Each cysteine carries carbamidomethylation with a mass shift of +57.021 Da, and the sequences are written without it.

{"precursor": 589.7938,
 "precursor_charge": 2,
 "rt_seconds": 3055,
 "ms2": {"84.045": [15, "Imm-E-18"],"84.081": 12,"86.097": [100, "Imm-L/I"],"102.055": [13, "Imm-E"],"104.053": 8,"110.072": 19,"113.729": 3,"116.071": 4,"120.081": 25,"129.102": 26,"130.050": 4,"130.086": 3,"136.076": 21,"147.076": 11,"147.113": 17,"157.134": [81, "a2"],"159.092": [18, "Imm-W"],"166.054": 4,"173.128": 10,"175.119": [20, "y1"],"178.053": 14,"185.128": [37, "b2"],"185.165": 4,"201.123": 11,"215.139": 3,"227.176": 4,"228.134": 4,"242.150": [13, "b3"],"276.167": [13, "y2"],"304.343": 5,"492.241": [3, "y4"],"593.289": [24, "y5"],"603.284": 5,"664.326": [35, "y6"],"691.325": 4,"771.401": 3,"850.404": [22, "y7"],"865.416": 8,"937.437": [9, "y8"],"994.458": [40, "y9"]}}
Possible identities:
1) ALGSWATSETR (99%)
Chemical formula: C50H79N15O18
Calculated monoisotopic mass: 1177.5728 Da
Precursor mass error: +0.3 ppm
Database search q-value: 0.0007
Neutral mass: 1177.573 Da

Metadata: Protease used: trypsin. The data come from Q Exactive.